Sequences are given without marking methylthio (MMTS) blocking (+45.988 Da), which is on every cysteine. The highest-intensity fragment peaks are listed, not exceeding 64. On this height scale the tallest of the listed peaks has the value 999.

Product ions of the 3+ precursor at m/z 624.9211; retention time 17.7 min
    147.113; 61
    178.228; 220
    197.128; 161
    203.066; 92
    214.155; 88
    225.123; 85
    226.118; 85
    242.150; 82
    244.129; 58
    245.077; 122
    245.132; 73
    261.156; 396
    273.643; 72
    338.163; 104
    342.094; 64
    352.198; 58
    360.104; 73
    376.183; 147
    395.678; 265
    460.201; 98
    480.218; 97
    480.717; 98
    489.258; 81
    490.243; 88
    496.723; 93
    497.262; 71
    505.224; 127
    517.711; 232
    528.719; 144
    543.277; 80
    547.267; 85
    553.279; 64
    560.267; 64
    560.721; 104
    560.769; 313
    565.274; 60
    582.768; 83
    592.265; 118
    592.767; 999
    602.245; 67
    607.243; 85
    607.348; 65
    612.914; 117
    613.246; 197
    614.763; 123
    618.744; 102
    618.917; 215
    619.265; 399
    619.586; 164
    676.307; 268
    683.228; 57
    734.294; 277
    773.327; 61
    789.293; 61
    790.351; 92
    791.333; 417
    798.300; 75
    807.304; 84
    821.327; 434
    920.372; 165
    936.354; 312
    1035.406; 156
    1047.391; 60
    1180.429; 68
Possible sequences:
- QLQHGEDEDSDNEDNK (confident, 99%)
Chemical formula: C72H109N23O36; Precursor error: +0.5 ppm; Matched intensity: 60%; Protein's organism: Mus musculus; Precursor neutral mass: 1871.741 Da
Assigned peaks: 147.113 y1 | 261.156 y2 | 376.183 y3 | 505.224 y4 | 619.265 y5 | 734.294 y6 | 821.327 y7 | 936.354 y8 | 1180.429 y10 | 242.150 b2 | 244.129 y2-NH3 | 602.245 y5-NH3 | 1047.391 y9-H2O | 807.304 y14-H2O 2+ | 225.123 b2-NH3 | 352.198 b3-H2O | 489.258 b4-H2O | 490.243 b4-NH3 | 245.132 b4-H2O 2+ | 547.267 b5-NH3 | 273.643 b5-H2O 2+ | 676.307 b6-NH3 | 338.163 b6-H2O 2+ | 790.351 b7-H2O | 791.333 b7-NH3 | 395.678 b7-H2O 2+ | 920.372 b8-NH3 | 460.201 b8-H2O 2+ | 1035.406 b9-NH3 | 517.711 b9-H2O 2+ | 618.744 b11-H2O 2+ | 214.155 a2 | 618.917 prec-H2O 3+ | 203.066 int(DS) | 245.077 int(ED) | 342.094 int(DED-H2O) | 360.104 int(DED)

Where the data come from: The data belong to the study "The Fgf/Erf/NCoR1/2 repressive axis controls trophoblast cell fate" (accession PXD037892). The sample under study is from Mus musculus. Recorded for this sample: strain: TSGFP trophoblast stem cell line; material: trophoblast stem cells; genotype: Tbl1x-3xFlag overexpression; treatment: PD0325901; dose: 3 µM; extract: anti-FLAG co-immunoprecipitation of nuclear extract, on-bead digest; method: Orbitrap Fusion Lumos. Protein digestion was performed with trypsin. Fragmentation | HCD.